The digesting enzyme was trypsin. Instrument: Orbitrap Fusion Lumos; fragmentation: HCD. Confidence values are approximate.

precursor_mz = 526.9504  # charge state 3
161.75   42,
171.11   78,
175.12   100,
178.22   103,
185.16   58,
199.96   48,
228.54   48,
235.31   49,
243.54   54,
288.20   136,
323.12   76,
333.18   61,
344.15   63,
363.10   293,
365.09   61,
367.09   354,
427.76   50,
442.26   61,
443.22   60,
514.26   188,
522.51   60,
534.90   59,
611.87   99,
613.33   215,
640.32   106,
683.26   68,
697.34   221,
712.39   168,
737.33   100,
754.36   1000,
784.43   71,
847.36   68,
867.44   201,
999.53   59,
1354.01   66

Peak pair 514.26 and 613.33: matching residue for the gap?
The two peaks differ by 99.07; this matches valine (V), residue mass 99.07.

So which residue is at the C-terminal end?
It is arginine (R).

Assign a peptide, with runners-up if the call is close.
SGAQVAVVIGGGNFFR - 0.99

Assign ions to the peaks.
171.11: internal VA, 175.12: y1, 344.15: b4, 443.22: b5, 514.26: b6, 613.33: b7, 640.32: y5, 697.34: y6, 712.39: b8, 737.33: y7-NH3, 754.36: y7, 867.44: y8